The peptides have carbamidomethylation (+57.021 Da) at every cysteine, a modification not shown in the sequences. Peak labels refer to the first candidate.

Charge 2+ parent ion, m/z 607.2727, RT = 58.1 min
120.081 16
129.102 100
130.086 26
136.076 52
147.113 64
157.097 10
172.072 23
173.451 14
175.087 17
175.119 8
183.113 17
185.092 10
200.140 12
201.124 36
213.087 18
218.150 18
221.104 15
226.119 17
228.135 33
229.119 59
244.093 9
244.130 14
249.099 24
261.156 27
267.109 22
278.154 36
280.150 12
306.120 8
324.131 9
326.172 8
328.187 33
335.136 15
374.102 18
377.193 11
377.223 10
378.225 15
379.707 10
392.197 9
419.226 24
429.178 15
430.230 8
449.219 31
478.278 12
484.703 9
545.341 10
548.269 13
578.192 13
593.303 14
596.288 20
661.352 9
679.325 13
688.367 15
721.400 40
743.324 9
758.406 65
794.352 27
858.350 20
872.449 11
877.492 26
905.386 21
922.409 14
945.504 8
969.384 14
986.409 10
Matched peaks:
| m/z | ion |
|---|---|
| 147.113 | y1 +K |
| 261.156 | y2 +N |
| 392.197 | y3 +M |
| 449.219 | y4 +G |
| 596.288 | y5 +F |
| 743.324 | y6 +M(ox) |
| 858.350 | y7 +D |
| 986.409 | y8 +Q |
| 228.135 | b3 +AGV |
| 129.102 | y1-H2O |
| 130.086 | y1-NH3 |
| 244.130 | y2-NH3 |
| 679.325 | y6-CH4SO |
| 794.352 | y7-CH4SO |
| 922.409 | y8-CH4SO |
| 969.384 | y8-NH3 |
| 484.703 | y8-H2O(2+) |
| 200.140 | a3 |
| 120.081 | imm F |
Rank 1: AGVQDM(ox)FGMNK
Reliability: very strong
Calculated monoisotopic mass: 1212.5267 Da; Precursor mass error: +3.4 ppm; Cleavages seen: 8 of 10; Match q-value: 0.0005; Source protein: Chaperone protein HtpG (htpG, Q8RGH4); Residues: 371-381; Order taken from the database: A1-V3

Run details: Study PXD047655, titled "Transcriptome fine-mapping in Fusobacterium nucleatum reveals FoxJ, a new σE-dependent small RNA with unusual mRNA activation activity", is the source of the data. Sample origin: Fusobacterium nucleatum subsp. nucleatum ATCC 23726. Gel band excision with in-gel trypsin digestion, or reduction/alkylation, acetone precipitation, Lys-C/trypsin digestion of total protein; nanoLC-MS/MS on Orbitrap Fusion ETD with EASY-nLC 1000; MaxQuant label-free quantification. Digestion was done with trypsin. MS/MS on Orbitrap Fusion, fragmentation by HCD.